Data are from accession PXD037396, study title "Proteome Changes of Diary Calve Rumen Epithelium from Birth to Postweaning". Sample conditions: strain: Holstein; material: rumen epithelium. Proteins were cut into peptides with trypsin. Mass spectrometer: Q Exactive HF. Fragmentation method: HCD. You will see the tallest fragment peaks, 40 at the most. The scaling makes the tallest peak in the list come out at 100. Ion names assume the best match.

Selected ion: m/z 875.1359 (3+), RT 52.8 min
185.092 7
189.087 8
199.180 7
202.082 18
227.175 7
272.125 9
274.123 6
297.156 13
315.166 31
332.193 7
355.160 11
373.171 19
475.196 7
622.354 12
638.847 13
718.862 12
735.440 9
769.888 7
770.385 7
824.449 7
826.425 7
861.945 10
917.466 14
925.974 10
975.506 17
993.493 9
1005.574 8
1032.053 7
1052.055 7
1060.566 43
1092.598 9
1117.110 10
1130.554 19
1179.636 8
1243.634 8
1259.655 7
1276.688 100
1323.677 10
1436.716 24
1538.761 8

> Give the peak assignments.
y19^2+ = 1060.566; y9 = 1130.554; b4-H2O = 373.171; y17^2+ = 975.506; y16-NH3^2+ = 917.466; y15^2+ = 861.945; y20^2+ = 1117.110; y16^2+ = 925.974; y8 = 993.493; b3-H2O = 272.125; y10 = 1243.634; y13 = 1538.761; b2 = 189.087; y14^2+ = 826.425; y18^2+ = 1032.053; y13^2+ isotope = 770.385; y19-NH3^2+ = 1052.055; y13^2+ = 769.888; y23-H2O^2+ = 1259.655

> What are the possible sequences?
STTTIGLVQALGTHLHQNVFAC[Carbamidomethyl]VR
Confidence: firm, 99%
Runners-up: nothing close

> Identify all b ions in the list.
b2.

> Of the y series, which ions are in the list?
y8, y9, y10, y13, y14, y15, y16, y17, y18, y19 and y20.